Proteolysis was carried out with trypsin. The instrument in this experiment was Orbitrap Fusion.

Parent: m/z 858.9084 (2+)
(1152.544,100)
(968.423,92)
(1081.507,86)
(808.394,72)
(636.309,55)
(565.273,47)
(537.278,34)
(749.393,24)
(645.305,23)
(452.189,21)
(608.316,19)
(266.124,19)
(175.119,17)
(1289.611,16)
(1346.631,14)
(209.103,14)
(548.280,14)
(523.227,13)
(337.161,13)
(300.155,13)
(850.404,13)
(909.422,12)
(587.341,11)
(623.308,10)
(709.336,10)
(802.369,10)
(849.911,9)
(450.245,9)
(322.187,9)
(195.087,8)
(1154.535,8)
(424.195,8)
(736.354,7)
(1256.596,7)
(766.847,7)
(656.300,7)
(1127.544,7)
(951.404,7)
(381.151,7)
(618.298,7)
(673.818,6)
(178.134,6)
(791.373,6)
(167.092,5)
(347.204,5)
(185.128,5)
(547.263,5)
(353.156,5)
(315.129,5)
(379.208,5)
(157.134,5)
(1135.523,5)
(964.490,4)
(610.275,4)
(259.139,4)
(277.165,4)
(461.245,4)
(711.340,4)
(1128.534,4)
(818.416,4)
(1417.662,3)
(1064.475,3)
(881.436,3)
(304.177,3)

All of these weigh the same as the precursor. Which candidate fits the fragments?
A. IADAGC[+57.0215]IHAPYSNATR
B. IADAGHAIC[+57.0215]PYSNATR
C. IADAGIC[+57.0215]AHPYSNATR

B, that is, IADAGHAIC[+57.0215]PYSNATR.

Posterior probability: 99%
Fragment assignments:
- 157.134: a2
- 167.092: internal-GH-CO
- 175.119: y1
- 185.128: b2
- 195.087: internal-GH
- 209.103: internal-HA
- 259.139: y2-NH3
- 266.124: internal-AGH
- 300.155: b3
- 315.129: internal-ADAG
- 322.187: internal-HAI
- 337.161: internal-AGHA
- 347.204: y3
- 379.208: internal-GHAI
- 381.151: internal-DAGH
- 461.245: y4
- 537.278: a6
- 547.263: b6-H2O
- 548.280: y5
- 565.273: b6
- 608.316: a7
- 618.298: b7-H2O
- 636.309: b7
- 645.305: y11++
- 673.818: y12++
- 709.336: y13++
- 711.340: y6
- 749.393: b8
- 766.847: y14++
- 791.373: y7-NH3
- 802.369: y15++
- 808.394: y7
- 849.911: parent-H2O++
- 909.422: b9
- 951.404: y8-NH3
- 968.423: y8
- 1064.475: y9-NH3
- 1081.507: y9
- 1135.523: y10-NH3
- 1152.544: y10
- 1289.611: y11
- 1346.631: y12
- 1417.662: y13